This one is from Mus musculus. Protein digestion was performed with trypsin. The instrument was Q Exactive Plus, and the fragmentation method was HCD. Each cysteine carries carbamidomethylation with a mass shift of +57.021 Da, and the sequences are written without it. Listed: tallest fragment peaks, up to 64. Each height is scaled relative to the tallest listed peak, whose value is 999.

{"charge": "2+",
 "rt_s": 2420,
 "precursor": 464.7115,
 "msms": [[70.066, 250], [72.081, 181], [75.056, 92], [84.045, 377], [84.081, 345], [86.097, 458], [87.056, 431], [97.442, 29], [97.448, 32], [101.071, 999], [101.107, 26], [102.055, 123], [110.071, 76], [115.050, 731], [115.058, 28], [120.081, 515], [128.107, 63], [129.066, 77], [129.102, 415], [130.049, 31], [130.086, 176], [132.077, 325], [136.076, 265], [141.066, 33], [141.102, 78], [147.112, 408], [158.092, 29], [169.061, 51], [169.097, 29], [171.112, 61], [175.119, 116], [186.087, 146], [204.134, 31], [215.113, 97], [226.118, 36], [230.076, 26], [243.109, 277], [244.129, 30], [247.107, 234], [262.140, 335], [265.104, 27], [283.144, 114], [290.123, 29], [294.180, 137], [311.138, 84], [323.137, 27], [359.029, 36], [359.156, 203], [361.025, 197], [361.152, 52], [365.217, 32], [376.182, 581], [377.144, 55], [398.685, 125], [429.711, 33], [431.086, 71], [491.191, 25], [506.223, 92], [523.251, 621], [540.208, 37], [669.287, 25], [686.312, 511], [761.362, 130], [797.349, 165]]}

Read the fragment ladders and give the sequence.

For the precursor at m/z 464.7115 in charge state 2+, the neutral mass is 927.408 Da.

We read the y series from the C-terminus, starting from water plus a proton (19.018):
y1 147.112: +128.094 = K
y2 262.140: +115.028 = D
y3 376.182: +114.042 = N
y4 523.251: +147.069 = F
y5 686.312: +163.061 = Y
Remaining mass between the last y ion and MH+: 242.10 = maybe N + Q; order not shown

Reading the b ions from the N-terminus, with a proton (1.007) as the start:
b? 115.050: +114.043 = tentatively N, or G + G
b? 243.109: +128.059 = Q

These steps get as far as (114.043 Da)QYFNDK, leaving the gaps open.

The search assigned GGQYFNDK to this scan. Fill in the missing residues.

GG accounts for the 114.043 gap (calc. 114.043).
The peptide's calculated mass is 927.409 Da.

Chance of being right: 99%
Peaks accounted for: 84.045 [Imm-Q-NH3], 84.081 [Imm-K-NH3], 87.056 [a_2], 101.071 [Imm-Q], 101.107 [Imm-K], 115.050 [b_2], 120.081 [Imm-F], 129.102 [y_1-H2O], 130.086 [y_1-NH3], 136.076 [Imm-Y], 147.112 [y_1], 158.092 [GQ-CO internal], 186.087 [GQ internal], 215.113 [a_3], 230.076 [ND internal], 243.109 [b_3], 244.129 [y_2-H2O], 262.140 [y_2], 283.144 [YF-CO internal], 311.138 [YF internal], 359.156 [y_3-NH3], 376.182 [y_3], 377.144 [FND internal], 398.685 [y_6-H2O++], 506.223 [y_4-NH3], 523.251 [y_4], 540.208 [YFND internal], 669.287 [y_5-NH3], 686.312 [y_5], 797.349 [y_6-NH3]